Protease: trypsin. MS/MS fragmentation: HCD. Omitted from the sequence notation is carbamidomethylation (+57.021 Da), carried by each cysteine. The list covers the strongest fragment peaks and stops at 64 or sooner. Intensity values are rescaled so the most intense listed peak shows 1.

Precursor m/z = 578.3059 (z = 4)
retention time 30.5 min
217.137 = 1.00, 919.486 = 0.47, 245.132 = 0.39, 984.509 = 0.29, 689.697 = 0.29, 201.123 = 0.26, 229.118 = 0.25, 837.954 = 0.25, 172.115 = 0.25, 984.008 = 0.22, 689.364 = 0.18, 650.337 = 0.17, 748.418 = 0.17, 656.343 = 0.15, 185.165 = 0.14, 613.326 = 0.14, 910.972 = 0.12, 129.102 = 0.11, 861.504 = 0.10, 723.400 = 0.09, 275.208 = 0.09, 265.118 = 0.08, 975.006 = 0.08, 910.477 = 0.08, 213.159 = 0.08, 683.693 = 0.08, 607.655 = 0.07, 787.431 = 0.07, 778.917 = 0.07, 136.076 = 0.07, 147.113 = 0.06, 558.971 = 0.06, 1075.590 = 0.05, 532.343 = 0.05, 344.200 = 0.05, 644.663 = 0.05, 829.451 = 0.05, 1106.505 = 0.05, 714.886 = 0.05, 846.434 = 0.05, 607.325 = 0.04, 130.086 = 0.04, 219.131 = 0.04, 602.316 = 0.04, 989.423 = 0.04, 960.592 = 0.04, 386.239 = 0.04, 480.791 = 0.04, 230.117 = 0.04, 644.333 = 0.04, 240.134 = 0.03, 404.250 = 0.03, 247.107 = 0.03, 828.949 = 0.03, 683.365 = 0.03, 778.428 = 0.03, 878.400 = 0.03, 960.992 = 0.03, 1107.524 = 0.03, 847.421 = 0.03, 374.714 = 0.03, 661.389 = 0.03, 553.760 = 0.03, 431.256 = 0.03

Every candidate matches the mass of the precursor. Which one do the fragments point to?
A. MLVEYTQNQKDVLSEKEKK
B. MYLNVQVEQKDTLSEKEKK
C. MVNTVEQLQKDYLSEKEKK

Choice A (MLVEYTQNQKDVLSEKEKK). Ion matches (b and y): 23 for A, 9 for B and 9 for C.

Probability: 99%
Interpreted peaks: y1-H2O 129.102; y1-NH3 130.086; imm Y 136.076; y1 147.113; internal LV-CO 185.165; internal LS 201.123; internal LV 213.159; a2 217.137; internal VE 229.118; b2 245.132; internal YT-H2O 247.107; internal YT 265.118; y2 275.208; b3 344.200; y6++ 374.714; y3-H2O 386.239; y3 404.250; y7++ 431.256; y8++ 480.791; y4 532.343; y14+++ 558.971; y15+++ 613.326; y16+++ 656.343; y5 661.389; y17+++ 689.364; y17+++ M+1 689.697; y12-NH3++ 714.886; y12++ 723.400; y6 748.418; y13-H2O++ 778.428; y13-NH3++ 778.917; y13++ 787.431; y14-H2O++ 828.949; y14-H2O++ M+1 829.451; y14++ 837.954; y7 861.504; y15-H2O++ 910.477; y15-NH3++ 910.972; y15++ 919.486; y16-H2O++ 975.006; y16++ 984.008; y16++ M+1 984.509; y9 1075.590; b9 1107.524